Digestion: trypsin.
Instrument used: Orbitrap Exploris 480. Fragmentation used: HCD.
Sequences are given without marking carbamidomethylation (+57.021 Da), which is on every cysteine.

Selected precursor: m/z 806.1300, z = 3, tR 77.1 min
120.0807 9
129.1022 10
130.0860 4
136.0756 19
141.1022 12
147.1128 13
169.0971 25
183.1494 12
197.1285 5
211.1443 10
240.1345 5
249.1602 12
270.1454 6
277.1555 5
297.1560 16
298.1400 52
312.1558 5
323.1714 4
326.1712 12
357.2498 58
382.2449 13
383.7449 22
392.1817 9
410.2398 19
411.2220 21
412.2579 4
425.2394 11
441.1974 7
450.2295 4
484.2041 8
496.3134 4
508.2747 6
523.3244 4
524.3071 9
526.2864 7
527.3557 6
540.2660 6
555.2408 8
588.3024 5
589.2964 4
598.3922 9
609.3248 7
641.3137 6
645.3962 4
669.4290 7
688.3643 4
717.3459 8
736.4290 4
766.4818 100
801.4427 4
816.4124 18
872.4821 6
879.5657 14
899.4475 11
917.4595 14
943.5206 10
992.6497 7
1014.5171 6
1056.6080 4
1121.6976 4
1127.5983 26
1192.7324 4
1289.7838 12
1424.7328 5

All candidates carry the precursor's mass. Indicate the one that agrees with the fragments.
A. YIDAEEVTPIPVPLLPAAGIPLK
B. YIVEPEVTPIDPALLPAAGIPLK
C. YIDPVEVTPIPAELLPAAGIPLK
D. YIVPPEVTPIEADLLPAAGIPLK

C
Matched b and y ions: 12 for A, 11 for B, 22 for C and 11 for D.

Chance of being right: 99%
Peak labels: y1 at 147.1128; y3 at 357.2498; y5 at 527.3557; y6 at 598.3922; y7 at 669.4290; y8 at 766.4818; y8++ at 383.7449; y9 at 879.5657; y10 at 992.6497; y11 at 1121.6976; y12 at 1192.7324; y13 at 1289.7838; y13++ at 645.3962; b2 at 277.1555; b3 at 392.1817; b5 at 588.3024; b6 at 717.3459; b7 at 816.4124; b8 at 917.4595; b9 at 1014.5171; b10 at 1127.5983; b13 at 1424.7328; y1-H2O at 129.1022; y1-NH3 at 130.0860; b8-H2O at 899.4475; a2 at 249.1602; int. PA-CO at 141.1022; int. PA at 169.0971; int. PI-CO at 183.1494; int. PV at 197.1285; int. PI at 211.1443; int. PAA at 240.1345; int. PAAG at 297.1560; int. PAE at 298.1400; int. DPV at 312.1558; int. IDP at 326.1712; int. PAAGI at 410.2398; int. IPAE at 411.2220; int. IDPV at 425.2394; int. DPVE at 441.1974; int. PIPAE at 508.2747; int. PAELL at 524.3071; int. PVEVT at 526.2864; immonium Y at 136.0756